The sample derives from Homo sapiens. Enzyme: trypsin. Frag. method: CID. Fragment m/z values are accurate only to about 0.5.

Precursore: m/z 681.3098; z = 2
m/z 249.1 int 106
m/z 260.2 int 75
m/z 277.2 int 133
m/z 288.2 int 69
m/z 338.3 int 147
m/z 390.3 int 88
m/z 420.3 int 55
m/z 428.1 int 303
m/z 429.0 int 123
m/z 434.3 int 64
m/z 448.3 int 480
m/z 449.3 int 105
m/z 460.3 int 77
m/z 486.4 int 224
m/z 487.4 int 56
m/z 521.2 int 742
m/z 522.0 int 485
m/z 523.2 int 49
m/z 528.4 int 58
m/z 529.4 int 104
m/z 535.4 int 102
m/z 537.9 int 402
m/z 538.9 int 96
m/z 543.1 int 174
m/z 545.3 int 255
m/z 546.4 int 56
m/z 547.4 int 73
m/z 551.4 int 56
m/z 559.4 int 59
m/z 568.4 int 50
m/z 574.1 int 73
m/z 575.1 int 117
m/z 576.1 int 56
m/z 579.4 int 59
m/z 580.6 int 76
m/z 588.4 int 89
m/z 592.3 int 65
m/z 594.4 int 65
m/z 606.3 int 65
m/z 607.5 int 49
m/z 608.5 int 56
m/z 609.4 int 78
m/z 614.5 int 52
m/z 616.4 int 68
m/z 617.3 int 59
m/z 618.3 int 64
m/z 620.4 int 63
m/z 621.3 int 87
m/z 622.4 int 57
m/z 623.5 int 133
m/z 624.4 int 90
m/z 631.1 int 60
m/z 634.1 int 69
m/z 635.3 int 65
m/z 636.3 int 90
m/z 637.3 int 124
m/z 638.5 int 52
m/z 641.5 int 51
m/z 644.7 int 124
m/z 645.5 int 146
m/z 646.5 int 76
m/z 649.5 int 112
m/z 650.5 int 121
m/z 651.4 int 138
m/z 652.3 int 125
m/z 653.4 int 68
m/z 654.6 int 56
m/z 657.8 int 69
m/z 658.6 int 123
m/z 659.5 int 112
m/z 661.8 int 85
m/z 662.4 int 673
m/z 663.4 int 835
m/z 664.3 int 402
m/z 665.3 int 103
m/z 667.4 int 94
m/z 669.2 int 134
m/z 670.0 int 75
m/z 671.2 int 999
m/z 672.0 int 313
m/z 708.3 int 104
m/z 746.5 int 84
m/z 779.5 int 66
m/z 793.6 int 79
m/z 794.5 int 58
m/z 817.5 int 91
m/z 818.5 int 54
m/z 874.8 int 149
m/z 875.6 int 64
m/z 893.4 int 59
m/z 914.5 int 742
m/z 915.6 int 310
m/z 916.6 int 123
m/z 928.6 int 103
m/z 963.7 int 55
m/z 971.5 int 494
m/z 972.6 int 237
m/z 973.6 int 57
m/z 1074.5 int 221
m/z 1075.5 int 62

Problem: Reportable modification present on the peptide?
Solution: Yes. What should be reported: propionamide on C1, carbamidomethylation on C3 and carbamidomethylation on C10.

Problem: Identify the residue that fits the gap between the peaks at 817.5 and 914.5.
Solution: Observed 97.0, residue mass 97.1, matched to proline (P).

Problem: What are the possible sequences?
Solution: {"C(pam)LC(cam)PASNPLC(cam)R": "90%"}

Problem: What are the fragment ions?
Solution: 260.2 (a2) | 288.2 (b2) | 420.3 (a3) | 448.3 (b3 or y3) | 537.9 (y9++) | 545.3 (b4 or y4) | 616.4 (b5) | 746.5 (y6) | 817.5 (y7) | 818.5 (y7 M+1) | 914.5 (y8) | 915.6 (y8 M+1) | 1074.5 (y9) | 1075.5 (y9 M+1)

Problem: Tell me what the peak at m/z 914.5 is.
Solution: m/z 914.5 is labelled y8, which refers to the last 8 residues (PASNPLCR), charge 1+.

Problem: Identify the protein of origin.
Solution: EGF-containing fibulin-like extracellular matrix protein 2 (EFEMP2, O95967), residues 327 to 337.

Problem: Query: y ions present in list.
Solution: y6, y7, y8 and y9.